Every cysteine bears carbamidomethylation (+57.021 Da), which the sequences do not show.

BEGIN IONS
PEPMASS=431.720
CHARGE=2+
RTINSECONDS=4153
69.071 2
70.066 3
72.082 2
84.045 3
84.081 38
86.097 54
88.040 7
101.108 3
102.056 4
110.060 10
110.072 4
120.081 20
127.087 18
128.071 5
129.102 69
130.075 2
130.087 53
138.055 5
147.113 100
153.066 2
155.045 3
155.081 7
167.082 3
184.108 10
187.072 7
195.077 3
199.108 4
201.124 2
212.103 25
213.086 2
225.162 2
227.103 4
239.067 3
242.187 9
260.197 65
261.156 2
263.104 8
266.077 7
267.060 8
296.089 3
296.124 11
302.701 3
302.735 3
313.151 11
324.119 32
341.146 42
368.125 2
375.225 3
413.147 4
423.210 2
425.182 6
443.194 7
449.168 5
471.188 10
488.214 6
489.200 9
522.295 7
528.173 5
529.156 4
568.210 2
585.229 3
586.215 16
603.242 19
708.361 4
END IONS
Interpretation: NEPFDIK
Est. probability: 75%
Could also be: NPEFDIK (confidence 5%)
Neutral mass: 861.425 Da
Fragment assignments for the leading candidate:
y1 147.11
y2 260.20
y3 375.23
y4 522.30
b3 341.15
b4 488.21
b5 603.24
y1-H2O 129.10
y1-NH3 130.09
y2-H2O 242.19
b3-NH3 324.12
b4-NH3 471.19
b5-H2O 585.23
b5-NH3 586.22
a3 313.15
precursor-NH3²⁺ 423.21
internal EP-CO 199.11
internal EP 227.10
internal FD 263.10
internal EPFD 489.20
imm. P 70.07
imm. E-H2O 84.05
imm. K-NH3 84.08
imm. L/I 86.10
imm. D 88.04
imm. K 101.11
imm. E 102.06
imm. F 120.08

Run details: The study covers Caenorhabditis elegans and Homo sapiens. Digestion of the proteins employed trypsin. Fragmentation: HCD; instrument: Q Exactive HF.